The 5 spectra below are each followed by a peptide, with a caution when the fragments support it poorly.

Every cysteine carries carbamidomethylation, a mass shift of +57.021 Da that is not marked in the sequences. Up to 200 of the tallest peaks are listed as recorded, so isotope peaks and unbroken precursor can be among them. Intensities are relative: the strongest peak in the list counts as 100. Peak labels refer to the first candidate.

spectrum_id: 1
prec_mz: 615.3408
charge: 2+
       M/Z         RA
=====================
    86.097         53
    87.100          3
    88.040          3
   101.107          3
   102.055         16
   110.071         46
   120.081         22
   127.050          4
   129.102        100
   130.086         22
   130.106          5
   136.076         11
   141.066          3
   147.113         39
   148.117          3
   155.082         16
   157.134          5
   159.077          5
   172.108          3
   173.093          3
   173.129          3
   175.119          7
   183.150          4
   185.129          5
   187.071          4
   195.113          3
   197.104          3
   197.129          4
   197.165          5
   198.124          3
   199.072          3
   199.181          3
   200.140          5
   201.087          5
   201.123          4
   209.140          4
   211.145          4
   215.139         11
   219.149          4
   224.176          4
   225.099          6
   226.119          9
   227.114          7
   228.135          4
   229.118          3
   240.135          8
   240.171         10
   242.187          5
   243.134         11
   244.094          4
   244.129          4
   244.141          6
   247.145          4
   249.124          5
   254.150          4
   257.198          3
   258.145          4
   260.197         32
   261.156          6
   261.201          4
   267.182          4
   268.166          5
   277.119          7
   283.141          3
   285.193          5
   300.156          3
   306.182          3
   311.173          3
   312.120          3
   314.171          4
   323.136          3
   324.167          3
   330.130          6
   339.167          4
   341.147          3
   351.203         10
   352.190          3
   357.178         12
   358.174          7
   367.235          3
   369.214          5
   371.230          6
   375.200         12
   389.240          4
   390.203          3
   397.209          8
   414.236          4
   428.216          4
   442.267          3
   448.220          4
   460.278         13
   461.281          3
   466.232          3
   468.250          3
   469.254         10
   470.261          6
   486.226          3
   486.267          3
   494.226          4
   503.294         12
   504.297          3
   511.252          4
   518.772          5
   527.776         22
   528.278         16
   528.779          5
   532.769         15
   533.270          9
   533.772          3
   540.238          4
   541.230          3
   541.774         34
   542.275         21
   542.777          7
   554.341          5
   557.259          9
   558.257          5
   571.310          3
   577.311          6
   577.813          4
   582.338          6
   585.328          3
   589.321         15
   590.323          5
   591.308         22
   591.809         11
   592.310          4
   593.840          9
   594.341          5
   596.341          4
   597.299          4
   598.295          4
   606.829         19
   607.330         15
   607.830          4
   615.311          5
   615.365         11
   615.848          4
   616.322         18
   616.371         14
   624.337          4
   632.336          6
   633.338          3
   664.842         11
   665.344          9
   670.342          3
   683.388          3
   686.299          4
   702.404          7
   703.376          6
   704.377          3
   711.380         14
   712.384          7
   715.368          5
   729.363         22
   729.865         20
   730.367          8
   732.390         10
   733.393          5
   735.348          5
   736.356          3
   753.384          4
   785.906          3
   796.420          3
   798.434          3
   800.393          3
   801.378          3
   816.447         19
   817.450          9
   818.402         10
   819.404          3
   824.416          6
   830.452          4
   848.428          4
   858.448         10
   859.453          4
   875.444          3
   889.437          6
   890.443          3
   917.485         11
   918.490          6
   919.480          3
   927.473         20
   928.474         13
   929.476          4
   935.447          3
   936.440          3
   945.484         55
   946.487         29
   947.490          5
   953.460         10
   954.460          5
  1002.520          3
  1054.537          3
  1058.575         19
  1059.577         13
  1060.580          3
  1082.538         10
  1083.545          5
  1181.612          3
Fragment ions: no assignments
Assignment: not identified

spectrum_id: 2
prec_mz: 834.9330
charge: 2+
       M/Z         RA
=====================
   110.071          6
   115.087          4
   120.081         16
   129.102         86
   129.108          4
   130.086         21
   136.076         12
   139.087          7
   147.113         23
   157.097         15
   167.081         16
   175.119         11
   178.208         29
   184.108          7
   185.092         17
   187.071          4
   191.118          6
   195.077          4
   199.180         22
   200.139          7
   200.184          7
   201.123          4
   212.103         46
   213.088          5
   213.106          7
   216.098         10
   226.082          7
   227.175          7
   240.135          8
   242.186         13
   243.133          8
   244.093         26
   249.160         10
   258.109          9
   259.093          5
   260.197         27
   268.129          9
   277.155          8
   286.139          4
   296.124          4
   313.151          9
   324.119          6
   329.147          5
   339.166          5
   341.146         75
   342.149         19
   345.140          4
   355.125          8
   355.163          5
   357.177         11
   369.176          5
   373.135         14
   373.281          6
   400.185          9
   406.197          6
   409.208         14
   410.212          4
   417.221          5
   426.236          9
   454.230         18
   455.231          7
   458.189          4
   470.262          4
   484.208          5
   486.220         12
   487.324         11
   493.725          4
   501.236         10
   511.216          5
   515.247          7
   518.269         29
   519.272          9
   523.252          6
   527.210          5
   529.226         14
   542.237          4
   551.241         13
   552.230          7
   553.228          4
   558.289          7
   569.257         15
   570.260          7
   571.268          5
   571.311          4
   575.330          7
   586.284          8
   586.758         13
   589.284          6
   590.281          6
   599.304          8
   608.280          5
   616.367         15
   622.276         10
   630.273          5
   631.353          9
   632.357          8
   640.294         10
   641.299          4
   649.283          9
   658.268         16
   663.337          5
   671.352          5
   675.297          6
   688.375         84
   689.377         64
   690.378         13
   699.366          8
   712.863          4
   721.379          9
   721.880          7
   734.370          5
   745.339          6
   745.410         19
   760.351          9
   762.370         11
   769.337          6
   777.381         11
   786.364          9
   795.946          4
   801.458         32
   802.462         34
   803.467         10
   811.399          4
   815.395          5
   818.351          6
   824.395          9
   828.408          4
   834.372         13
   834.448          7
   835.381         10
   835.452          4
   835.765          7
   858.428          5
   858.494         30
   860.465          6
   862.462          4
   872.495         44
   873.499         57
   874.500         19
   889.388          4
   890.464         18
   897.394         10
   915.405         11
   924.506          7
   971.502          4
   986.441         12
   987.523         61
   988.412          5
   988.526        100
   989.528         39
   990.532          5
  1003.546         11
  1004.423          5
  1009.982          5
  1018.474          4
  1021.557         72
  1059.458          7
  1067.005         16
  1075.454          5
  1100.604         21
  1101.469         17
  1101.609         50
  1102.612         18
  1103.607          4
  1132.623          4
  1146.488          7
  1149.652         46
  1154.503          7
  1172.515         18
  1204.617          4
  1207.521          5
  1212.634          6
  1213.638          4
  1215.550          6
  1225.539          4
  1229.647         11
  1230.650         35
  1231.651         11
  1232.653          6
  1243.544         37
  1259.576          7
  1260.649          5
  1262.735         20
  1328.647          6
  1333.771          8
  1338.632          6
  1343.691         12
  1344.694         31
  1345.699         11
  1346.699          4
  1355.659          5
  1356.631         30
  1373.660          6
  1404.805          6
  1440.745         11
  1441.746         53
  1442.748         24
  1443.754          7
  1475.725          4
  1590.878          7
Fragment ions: no assignments
Assignment: none found

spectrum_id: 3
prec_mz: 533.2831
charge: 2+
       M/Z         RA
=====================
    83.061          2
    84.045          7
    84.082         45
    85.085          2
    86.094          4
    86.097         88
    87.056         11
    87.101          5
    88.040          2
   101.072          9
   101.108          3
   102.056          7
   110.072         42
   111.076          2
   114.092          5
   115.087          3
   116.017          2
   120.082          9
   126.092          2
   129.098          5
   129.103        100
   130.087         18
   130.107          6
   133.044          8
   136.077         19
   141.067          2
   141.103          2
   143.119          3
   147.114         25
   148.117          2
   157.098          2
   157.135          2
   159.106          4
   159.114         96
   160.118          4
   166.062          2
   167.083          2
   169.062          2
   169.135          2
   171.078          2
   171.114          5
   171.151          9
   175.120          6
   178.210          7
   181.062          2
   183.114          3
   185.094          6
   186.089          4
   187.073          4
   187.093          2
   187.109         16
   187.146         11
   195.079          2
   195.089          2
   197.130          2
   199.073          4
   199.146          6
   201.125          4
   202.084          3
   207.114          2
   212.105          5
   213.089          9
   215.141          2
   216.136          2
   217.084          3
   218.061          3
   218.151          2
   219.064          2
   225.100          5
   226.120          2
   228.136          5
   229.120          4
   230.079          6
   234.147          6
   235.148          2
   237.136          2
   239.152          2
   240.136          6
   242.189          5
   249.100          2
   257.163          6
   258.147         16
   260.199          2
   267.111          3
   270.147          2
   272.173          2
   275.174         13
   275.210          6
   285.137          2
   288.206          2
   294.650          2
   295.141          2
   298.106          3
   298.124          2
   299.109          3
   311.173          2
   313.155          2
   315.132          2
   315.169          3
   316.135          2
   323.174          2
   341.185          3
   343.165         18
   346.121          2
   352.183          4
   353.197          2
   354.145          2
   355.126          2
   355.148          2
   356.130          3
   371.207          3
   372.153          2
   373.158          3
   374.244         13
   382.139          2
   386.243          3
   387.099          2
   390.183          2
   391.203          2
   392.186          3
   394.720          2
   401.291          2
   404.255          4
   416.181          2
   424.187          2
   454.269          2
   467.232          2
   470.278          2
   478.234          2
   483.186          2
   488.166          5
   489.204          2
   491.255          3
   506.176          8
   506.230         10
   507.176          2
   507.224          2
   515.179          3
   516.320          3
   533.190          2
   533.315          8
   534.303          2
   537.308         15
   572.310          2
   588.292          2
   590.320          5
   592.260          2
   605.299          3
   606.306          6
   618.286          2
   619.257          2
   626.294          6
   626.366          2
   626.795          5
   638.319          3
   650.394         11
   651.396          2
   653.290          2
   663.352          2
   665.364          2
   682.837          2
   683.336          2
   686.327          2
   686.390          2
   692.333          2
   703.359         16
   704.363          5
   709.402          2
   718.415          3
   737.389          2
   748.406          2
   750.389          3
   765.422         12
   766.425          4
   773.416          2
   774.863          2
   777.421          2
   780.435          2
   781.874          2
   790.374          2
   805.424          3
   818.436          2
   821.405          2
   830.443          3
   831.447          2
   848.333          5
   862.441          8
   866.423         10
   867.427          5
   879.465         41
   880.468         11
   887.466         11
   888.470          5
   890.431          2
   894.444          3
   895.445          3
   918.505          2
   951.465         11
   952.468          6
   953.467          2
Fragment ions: 147.114: y1 +K, 260.199: y2 +L, 374.244: y3 +N, 537.308: y4 +Y, 737.389: y6 +AE, 171.114: b1 +(ac)-K, 258.147: b2 +S, 692.333: b6, 129.103: y1-H2O, 130.087: y1-NH3, 242.189: y2-H2O, 240.136: b2-H2O, 311.173: b3-H2O, 143.119: a1, 391.203: internal YNL, 84.045: immonium E-H2O, 84.082: immonium K-NH3, 86.097: immonium L/I, 87.056: immonium N, 101.108: immonium K, 102.056: immonium E, 136.077: immonium Y, 85.085: immonium K-NH3 isotope, 87.101: immonium L/I isotope, 130.107: y1-H2O isotope, 148.117: y1 isotope
Assignment: (ac)-KSAAEYNLK, 0.99
Formula: C47H76N12O16
Mass error: +1.3 ppm
Order not shown by the fragments: A4-E5

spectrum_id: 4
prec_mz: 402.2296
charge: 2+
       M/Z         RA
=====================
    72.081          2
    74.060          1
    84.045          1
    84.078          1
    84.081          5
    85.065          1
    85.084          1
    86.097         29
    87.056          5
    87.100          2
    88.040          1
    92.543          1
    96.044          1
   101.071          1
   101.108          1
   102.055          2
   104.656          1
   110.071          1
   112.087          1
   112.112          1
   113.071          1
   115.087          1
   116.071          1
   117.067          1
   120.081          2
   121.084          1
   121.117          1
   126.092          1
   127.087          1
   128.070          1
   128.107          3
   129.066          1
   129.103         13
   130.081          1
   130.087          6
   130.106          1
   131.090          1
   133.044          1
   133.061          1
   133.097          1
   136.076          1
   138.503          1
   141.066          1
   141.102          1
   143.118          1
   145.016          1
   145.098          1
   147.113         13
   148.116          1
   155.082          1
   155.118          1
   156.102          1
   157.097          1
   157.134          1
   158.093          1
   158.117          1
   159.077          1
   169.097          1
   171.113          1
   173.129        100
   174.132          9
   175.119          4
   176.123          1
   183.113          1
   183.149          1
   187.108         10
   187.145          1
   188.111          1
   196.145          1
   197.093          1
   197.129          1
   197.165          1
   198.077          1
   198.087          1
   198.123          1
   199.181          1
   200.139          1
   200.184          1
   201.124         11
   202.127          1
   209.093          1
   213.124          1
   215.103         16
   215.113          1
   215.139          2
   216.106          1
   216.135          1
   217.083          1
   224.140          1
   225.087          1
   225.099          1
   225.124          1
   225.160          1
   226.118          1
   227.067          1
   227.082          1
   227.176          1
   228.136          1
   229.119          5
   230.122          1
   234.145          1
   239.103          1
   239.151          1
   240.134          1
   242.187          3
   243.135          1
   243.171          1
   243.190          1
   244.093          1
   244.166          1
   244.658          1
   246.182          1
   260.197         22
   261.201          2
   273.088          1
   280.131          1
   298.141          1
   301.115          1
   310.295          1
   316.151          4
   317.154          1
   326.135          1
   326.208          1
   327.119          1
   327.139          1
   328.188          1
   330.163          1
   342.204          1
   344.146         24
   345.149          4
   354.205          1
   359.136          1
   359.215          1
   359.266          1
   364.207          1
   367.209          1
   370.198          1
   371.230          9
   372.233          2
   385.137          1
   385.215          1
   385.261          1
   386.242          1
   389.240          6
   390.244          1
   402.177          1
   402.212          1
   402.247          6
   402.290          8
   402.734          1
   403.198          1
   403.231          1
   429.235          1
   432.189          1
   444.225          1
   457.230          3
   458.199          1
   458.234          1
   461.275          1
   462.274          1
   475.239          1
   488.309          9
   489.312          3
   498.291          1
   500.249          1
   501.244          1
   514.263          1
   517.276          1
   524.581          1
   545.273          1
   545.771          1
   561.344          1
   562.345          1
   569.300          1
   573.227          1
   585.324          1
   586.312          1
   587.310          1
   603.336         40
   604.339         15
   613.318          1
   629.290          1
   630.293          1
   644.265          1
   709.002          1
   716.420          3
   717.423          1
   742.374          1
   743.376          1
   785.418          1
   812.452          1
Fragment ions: 147.113: y1 +K, 260.197: y2 +L, 488.309: y4 +LN(deam), 244.658: y4 2+, 603.336: y5 +N(deam), 716.420: y6 +I, 201.124: b2 +SI, 316.151: b3 +N(deam), 429.235: b4 +L, 129.103: y1-H2O, 130.087: y1-NH3, 242.187: y2-H2O, 243.171: y2-NH3, 586.312: y5-NH3, 183.113: b2-H2O, 298.141: b3-H2O, 173.129: a2, 229.119: internal IN(deam), 342.204: internal IN(deam)L, 344.146: internal N(deam)LN(deam), 457.230: internal IN(deam)LN(deam), 84.081: immonium K-NH3, 86.097: immonium L/I, 101.108: immonium K, 85.084: immonium K-NH3 isotope, 87.100: immonium L/I isotope, 130.106: y1-H2O isotope, 131.090: y1-NH3 isotope, 148.116: y1 isotope, 174.132: a2 isotope, 202.127: b2 isotope, 230.122: internal IN(deam) isotope, 243.190: y2-H2O isotope, 261.201: y2 isotope, 317.154: b3 isotope, 345.149: internal N(deam)LN(deam) isotope, 458.234: internal IN(deam)LN(deam) isotope, 489.312: y4 isotope, 587.310: y5-NH3 isotope, 604.339: y5 isotope, 717.423: y6 isotope
Assignment: SIN(deam)LN(deam)LK, 0.99
Formula: C35H62N8O13
Mass error: +1.3 ppm
Order not shown by the fragments: none

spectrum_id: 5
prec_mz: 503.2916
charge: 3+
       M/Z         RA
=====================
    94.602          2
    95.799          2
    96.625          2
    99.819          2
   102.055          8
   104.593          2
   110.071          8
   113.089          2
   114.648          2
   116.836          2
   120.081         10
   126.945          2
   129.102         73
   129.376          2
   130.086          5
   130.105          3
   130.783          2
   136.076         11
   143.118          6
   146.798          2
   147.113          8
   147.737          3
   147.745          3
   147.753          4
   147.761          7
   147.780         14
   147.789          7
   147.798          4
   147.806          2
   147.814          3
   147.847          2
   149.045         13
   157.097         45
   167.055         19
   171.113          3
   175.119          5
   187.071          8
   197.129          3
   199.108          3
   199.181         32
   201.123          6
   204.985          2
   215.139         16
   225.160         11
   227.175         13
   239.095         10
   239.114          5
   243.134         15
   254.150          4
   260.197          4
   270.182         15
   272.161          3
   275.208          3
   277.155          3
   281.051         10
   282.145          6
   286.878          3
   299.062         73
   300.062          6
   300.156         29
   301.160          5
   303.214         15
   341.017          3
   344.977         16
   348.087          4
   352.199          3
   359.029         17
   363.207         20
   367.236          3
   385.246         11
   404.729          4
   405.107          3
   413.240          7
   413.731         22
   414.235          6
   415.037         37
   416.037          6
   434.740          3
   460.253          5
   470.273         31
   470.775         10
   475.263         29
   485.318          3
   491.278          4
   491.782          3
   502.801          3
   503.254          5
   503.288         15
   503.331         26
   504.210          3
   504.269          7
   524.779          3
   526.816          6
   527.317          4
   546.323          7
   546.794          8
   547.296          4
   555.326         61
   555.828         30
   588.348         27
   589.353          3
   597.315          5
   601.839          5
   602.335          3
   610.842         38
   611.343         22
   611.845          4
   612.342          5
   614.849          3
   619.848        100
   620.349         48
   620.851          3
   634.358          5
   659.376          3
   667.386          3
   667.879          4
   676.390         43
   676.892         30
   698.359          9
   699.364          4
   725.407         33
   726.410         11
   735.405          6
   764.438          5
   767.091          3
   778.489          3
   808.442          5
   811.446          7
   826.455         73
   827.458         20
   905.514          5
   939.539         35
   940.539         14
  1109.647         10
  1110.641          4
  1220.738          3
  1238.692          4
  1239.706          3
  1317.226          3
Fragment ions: 147.113: y1 +K, 303.214: y2 +R, 475.263: y4 +GD, 588.348: y5 +L, 725.407: y6 +H, 363.207: y6 2+, 826.455: y7 +T, 413.731: y7 2+, 939.539: y8 +I, 470.273: y8 2+, 526.816: y9 2+ +I, 1109.647: y10 +G, 555.326: y10 2+, 1238.692: y11 +E, 619.848: y11 2+, 676.390: y12 2+ +I, 129.102: y1-H2O, 130.086: y1-NH3, 808.442: y7-H2O, 404.729: y7-H2O 2+, 546.323: y10-H2O 2+, 610.842: y11-H2O 2+, 667.386: y12-H2O 2+, 667.879: y12-NH3 2+, 143.118: internal GI-CO, 171.113: internal GI, 187.071: internal EG, 197.129: internal IT-H2O, 199.181: internal II-CO, 215.139: internal IT, 227.175: internal II, 239.114: internal TH, 243.134: internal IE, 282.145: internal IEG-H2O, 300.156: internal IEG, 352.199: internal ITH, 385.246: internal GIIT, 413.240: internal IEGI, 102.055: immonium E, 110.071: immonium H, 130.105: y1-H2O isotope, 301.160: internal IEG isotope, 414.235: y7 2+ isotope, 470.775: y8 2+ isotope, 527.317: y9 2+ isotope, 555.828: y10 2+ isotope, 589.353: y5 isotope, 611.343: y11-H2O 2+ isotope, 611.845: y11-H2O 2+ 2nd isotope, 612.342: y11-H2O 2+ 3rd isotope, 620.349: y11 2+ isotope, 620.851: y11 2+ 2nd isotope, 676.892: y12 2+ isotope, 726.410: y6 isotope, 827.458: y7 isotope, 940.539: y8 isotope, 1110.641: y10 isotope, 1239.706: y11 isotope
Assignment: (ac)-LIEGIITHLGDRK with an M+1 precursor, 0.90
Formula: C67H115N19O20
Order not shown by the fragments: G10-D11

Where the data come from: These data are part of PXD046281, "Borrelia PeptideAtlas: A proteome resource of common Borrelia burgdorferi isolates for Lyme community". Sampled organism(s): Borreliella burgdorferi.